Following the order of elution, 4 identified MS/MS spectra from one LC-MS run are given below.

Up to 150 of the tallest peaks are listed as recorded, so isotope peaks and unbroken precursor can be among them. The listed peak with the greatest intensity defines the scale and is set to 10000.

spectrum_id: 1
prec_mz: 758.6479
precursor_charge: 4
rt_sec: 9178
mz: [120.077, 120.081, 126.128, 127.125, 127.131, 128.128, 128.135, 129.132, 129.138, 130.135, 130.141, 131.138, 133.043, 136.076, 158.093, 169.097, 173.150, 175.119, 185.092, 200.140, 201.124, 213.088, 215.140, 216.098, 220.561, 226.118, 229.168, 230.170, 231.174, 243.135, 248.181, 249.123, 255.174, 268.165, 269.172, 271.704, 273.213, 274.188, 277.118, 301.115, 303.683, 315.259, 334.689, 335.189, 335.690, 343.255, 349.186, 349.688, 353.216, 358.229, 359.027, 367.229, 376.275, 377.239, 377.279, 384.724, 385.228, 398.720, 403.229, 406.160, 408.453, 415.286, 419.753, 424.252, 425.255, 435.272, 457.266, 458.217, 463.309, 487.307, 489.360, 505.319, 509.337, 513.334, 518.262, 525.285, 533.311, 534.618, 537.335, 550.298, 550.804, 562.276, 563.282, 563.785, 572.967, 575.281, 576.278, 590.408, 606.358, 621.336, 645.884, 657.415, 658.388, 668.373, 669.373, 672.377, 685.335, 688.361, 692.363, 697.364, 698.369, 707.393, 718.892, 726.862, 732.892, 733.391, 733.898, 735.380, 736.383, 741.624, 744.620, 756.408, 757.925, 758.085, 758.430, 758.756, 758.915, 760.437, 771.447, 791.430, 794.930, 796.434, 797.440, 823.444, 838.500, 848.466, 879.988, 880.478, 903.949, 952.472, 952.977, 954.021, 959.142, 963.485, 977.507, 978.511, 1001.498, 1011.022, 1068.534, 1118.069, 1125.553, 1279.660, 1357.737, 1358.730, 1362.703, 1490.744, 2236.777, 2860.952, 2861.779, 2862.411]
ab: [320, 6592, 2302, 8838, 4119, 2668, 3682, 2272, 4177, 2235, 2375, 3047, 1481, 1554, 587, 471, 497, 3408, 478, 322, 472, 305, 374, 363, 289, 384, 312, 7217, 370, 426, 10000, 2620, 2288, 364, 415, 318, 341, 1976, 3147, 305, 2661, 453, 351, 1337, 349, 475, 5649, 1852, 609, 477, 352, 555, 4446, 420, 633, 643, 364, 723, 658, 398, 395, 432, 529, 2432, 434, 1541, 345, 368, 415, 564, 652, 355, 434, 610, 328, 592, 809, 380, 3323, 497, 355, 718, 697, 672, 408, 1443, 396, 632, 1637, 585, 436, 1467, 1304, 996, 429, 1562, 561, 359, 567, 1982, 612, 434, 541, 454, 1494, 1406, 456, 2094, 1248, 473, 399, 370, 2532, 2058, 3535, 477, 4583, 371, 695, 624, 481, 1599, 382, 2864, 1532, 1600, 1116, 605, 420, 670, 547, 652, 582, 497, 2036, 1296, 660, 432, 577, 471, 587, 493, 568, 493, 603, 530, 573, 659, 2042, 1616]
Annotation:
120.081 imm. F
126.128 tag reporter
127.125 tag reporter
127.131 tag reporter
128.128 tag reporter
128.135 tag reporter
129.132 tag reporter
129.138 tag reporter
130.135 tag reporter
130.141 tag reporter
131.138 tag reporter
133.043 imm. C(cam)
158.093 y1-NH3
175.119 y1
230.170 tag ion
231.174 tag ion isotope
269.172 b3++
274.188 y2
349.186 b4++
349.688 b4++ isotope
367.229 b1
398.720 b5++
403.229 y3
424.252 b2
425.255 b2 isotope
509.337 a3
518.262 y4
537.335 b3
575.281 y5
657.415 int LGK(tmt)E
669.373 a4
688.361 y6
697.364 b4
698.369 b4 isotope
794.930 y12++
796.434 b5
797.440 b5 isotope
823.444 y13++
879.988 y14++
1001.498 y9
1011.022 y16++
1068.534 y17++
1118.069 y18++
1125.553 b8
Best match: (tmt)-HGIC(cam)VVDDFLGK(tmt)ETGQQIGDEVR selected as M+1 (very high, 99%)
Molecular formula: C125[13C]8H214N34[15N]2O42S; Residues the ladder does not order: K12-T14, G15-Q17

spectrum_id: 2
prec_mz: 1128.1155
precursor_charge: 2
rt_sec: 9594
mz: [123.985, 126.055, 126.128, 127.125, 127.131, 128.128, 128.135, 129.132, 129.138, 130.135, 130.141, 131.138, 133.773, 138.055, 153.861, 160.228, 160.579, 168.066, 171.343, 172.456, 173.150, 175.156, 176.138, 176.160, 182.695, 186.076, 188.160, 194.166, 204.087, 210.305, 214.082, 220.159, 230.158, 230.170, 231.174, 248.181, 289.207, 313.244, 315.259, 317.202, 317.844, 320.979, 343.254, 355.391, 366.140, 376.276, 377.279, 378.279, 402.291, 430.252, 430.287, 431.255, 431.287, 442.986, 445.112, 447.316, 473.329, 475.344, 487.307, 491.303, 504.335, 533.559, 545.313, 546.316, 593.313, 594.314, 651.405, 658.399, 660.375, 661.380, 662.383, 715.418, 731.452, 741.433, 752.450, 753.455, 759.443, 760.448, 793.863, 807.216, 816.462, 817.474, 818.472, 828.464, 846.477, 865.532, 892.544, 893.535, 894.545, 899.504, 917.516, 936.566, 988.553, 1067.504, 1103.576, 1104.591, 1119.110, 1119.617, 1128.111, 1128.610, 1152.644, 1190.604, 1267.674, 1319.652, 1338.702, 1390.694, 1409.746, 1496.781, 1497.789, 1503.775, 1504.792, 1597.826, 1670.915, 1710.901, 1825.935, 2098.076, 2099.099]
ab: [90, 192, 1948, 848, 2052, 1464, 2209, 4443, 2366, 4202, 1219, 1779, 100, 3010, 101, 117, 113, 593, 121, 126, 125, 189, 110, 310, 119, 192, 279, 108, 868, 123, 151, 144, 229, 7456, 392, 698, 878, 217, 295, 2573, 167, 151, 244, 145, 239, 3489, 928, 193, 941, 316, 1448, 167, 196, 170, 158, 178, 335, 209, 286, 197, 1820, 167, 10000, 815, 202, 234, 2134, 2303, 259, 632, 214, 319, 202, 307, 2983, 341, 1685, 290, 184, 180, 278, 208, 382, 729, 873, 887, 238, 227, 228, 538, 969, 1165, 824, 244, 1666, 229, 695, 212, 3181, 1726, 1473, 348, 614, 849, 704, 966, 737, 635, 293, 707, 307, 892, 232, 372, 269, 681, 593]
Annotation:
126.128 tag reporter
127.125 tag reporter
127.131 tag reporter
128.128 tag reporter
128.135 tag reporter
129.132 tag reporter
129.138 tag reporter
130.135 tag reporter
130.141 tag reporter
131.138 tag reporter
230.170 tag ion
231.174 tag ion isotope
289.207 a1
317.202 b1
376.276 y1
377.279 y1 isotope
378.279 y1 2nd isotope
402.291 a2
430.287 b2
431.287 b2 isotope
487.307 y2-NH3
504.335 y2
545.313 b3
546.316 b3 isotope
651.405 y3
658.399 b4
731.452 a5
741.433 b5-H2O
752.450 y4
753.455 y4 isotope
759.443 b5
760.448 b5 isotope
828.464 b6-H2O
846.477 b6
865.532 y5
899.504 b7-H2O
917.516 b7
936.566 y6
988.553 b8
1103.576 b9
1119.110 prec-H2O++
1119.617 prec-H2O++ isotope
1128.111 prec++
1128.610 prec++ isotope
1152.644 y8
1190.604 b10
1267.674 y9
1319.652 b11
1338.702 y10
1390.694 b12
1409.746 y11
1496.781 y12
1497.789 y12 isotope
1503.775 b13
1597.826 y13
1710.901 y14
1825.935 y15
Best match: (tmt)-SIDITSAADSEAITFQK(tmt) (very high, 99%)
Molecular formula: C93[13C]8H165N21[15N]2O34; Residues the ladder does not order: none

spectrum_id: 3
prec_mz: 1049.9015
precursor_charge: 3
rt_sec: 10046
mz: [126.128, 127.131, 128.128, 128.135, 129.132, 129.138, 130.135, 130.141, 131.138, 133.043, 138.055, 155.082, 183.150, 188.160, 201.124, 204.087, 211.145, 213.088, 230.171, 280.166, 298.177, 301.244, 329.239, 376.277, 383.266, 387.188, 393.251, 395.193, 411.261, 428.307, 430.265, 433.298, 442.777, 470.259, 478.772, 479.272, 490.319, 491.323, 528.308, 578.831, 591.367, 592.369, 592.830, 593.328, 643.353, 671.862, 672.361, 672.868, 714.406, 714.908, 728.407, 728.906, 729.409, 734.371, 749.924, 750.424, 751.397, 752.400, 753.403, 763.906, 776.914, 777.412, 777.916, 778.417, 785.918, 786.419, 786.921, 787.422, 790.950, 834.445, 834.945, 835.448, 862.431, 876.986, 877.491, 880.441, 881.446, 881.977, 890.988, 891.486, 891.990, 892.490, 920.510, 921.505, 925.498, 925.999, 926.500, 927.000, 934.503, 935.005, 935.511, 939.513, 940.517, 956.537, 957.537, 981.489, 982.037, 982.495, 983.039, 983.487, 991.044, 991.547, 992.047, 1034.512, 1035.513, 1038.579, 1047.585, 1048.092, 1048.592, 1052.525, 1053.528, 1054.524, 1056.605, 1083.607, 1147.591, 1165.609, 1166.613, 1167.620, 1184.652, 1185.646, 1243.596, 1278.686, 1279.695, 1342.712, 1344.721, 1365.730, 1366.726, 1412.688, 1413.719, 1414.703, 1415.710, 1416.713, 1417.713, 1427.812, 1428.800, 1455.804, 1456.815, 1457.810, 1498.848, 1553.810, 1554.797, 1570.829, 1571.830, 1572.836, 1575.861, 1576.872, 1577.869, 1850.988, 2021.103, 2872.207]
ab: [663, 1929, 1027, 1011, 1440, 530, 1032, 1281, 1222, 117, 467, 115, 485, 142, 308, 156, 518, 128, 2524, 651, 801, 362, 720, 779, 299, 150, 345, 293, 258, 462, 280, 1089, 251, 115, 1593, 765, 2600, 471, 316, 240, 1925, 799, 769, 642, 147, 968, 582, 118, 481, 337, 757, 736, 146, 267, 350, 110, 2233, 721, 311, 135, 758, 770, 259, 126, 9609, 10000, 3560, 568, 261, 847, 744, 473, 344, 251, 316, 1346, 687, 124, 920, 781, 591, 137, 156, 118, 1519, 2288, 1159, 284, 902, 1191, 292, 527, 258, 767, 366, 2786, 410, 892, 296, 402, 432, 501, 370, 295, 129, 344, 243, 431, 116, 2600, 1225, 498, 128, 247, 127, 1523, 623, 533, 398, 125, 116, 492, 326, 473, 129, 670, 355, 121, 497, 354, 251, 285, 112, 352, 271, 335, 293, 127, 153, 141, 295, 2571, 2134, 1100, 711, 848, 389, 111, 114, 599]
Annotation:
126.128 tag reporter
127.131 tag reporter
128.128 tag reporter
128.135 tag reporter
129.132 tag reporter
129.138 tag reporter
130.135 tag reporter
130.141 tag reporter
131.138 tag reporter
133.043 imm. C(cam)
183.150 int PL-CO
201.124 int LS
211.145 int PL
213.088 int DP
230.171 tag ion
280.166 int PLS-H2O
298.177 int PLS
301.244 a1
329.239 b1
376.277 y1
387.188 int VETG
411.261 int PLSL
428.307 b2
433.298 y2
470.259 b6-NH3++
478.772 b6++
479.272 b6++ isotope
490.319 y3
491.323 y3 isotope
528.308 b7++
591.367 y4
592.369 y4 isotope
592.830 b8++
593.328 b8++ isotope
643.353 b9++
671.862 b10++
672.361 b10++ isotope
672.868 b10++ 2nd isotope
728.407 b11++
728.906 b11++ isotope
729.409 b11++ 2nd isotope
734.371 y5-NH3
751.397 y5
752.400 y5 isotope
753.403 y5 2nd isotope
776.914 b12-H2O++
777.412 b12-H2O++ isotope
777.916 b12-H2O++ 2nd isotope
778.417 b12-H2O++ 3rd isotope
785.918 b12++
786.419 b12++ isotope
786.921 b12++ 2nd isotope
787.422 b12++ 3rd isotope
834.445 b13++
834.945 b13++ isotope
835.448 b13++ 2nd isotope
862.431 y6-H2O
880.441 y6
881.446 y6 isotope
881.977 b14-H2O++
890.988 b14++
891.486 b14++ isotope
891.990 b14++ 2nd isotope
892.490 b14++ 3rd isotope
925.498 b15-H2O++
925.999 b15-H2O++ isotope
926.500 b15-H2O++ 2nd isotope
927.000 b15-H2O++ 3rd isotope
934.503 b15++
935.005 b15++ isotope
935.511 b15++ 2nd isotope
939.513 b6-NH3
940.517 b6-NH3 isotope
956.537 b6
957.537 b6 isotope
981.489 y7
982.037 b16-H2O++
982.495 y7 isotope
991.044 b16++
991.547 b16++ isotope
992.047 b16++ 2nd isotope
1034.512 y8-H2O
1035.513 y8-H2O isotope
1038.579 b7-NH3
1047.585 b17++
1048.092 b17++ isotope
1048.592 b17++ 2nd isotope
1052.525 y8
1053.528 y8 isotope
1054.524 y8 2nd isotope
1147.591 y9-H2O
1165.609 y9
1166.613 y9 isotope
1167.620 y9 2nd isotope
1184.652 b8
1185.646 b8 isotope
1278.686 y10
1279.695 y10 isotope
1342.712 b10
1365.730 y11
1366.726 y11 isotope
1427.812 a11
1455.804 b11
1456.815 b11 isotope
1457.810 b11 2nd isotope
1553.810 b12-NH3
1570.829 b12
1571.830 b12 isotope
1572.836 b12 2nd isotope
1575.861 y13
1576.872 y13 isotope
1577.869 y13 2nd isotope
1850.988 b15-NH3
Best match: (tmt)-VVQREDVETGLDPLSLLATEC(cam)TGGK(tmt) selected as M+2 (very high, 99%)
Molecular formula: C129[13C]8H231N33[15N]2O46S; Residues the ladder does not order: Q3-D6

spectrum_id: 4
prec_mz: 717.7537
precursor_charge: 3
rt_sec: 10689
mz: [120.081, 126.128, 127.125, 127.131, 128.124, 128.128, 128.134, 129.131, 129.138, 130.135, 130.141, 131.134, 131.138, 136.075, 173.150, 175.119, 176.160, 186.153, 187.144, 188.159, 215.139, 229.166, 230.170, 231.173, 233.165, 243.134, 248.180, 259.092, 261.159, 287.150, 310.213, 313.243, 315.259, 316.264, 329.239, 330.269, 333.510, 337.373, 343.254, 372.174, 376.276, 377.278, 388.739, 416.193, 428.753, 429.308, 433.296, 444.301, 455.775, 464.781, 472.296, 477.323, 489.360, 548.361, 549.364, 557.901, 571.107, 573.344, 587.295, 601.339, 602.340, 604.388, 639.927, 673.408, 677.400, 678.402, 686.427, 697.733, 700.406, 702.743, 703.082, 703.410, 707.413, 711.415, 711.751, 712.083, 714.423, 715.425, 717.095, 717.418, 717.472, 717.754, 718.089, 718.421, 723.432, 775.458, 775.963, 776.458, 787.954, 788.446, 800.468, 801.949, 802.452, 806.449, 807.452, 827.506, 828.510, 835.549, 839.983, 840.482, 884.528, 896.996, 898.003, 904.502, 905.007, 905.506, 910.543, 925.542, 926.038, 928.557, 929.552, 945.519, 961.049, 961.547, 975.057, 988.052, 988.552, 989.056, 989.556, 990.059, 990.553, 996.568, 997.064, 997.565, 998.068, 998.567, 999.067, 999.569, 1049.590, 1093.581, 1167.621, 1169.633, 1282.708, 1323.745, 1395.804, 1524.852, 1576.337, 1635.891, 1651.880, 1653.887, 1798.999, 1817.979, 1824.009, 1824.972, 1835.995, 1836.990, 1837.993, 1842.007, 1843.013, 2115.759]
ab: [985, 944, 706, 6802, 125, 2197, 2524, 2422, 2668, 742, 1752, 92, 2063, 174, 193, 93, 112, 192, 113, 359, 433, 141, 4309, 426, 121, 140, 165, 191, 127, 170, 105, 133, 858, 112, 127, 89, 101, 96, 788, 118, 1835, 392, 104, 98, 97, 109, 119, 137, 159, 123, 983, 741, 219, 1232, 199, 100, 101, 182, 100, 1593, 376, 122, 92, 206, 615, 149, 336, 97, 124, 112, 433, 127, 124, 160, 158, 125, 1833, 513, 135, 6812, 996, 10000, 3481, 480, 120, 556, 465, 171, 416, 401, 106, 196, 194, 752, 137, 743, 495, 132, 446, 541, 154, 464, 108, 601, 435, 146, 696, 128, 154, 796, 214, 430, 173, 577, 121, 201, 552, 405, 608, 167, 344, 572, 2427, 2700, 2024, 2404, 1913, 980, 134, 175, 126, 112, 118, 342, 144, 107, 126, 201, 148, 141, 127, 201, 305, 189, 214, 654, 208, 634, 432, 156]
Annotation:
120.081 imm. F
126.128 tag reporter
127.125 tag reporter
127.131 tag reporter
128.124 tag reporter
128.128 tag reporter
128.134 tag reporter
129.131 tag reporter
129.138 tag reporter
130.135 tag reporter
130.141 tag reporter
131.134 tag reporter
131.138 tag reporter
187.144 int IT-CO
215.139 int IT
230.170 tag ion
231.173 tag ion isotope
233.165 int IF-CO
243.134 int EL
259.092 int EE
261.159 int IF
315.259 a1
316.264 a1 isotope
343.254 b1
372.174 int EEL
376.276 y1
377.278 y1 isotope
444.301 a2
472.296 b2
477.323 y2
548.361 y3
549.364 y3 isotope
573.344 a3
601.339 b3
602.340 b3 isotope
677.400 y4
678.402 y4 isotope
686.427 a4
711.415 prec-H2O+++
711.751 prec-H2O+++ isotope
712.083 prec-H2O+++ 2nd isotope
714.423 b4
715.425 b4 isotope
717.418 prec+++
717.754 prec+++ isotope
718.089 prec+++ 2nd isotope
718.421 prec+++ 3rd isotope
775.458 y11++
775.963 y11++ isotope
776.458 y11++ 2nd isotope
801.949 b11++
802.452 b11++ isotope
806.449 y5
807.452 y5 isotope
827.506 b5
828.510 b5 isotope
839.983 y12++
840.482 y12++ isotope
904.502 y13++
905.007 y13++ isotope
905.506 y13++ 2nd isotope
910.543 b6-H2O
928.557 b6
929.552 b6 isotope
945.519 y6-NH3
1323.745 y9
Best match: (tmt)-LEELITIFREEATK(tmt) selected as M+1 (very high, 99%)
Molecular formula: C92[13C]8H166N20[15N]2O29; Residues the ladder does not order: I7-R9

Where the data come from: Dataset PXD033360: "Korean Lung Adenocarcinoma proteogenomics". Sampled organism(s): Homo sapiens. Experimental condition: material: lung tissue; clinical group: never-smoker lung adenocarcinoma without EGFR or ALK alteration; extract: tryptic peptides, high-pH reversed-phase fraction, global proteome; fraction: 15. Digested with trypsin. Fragmentation: HCD; instrument: Q Exactive.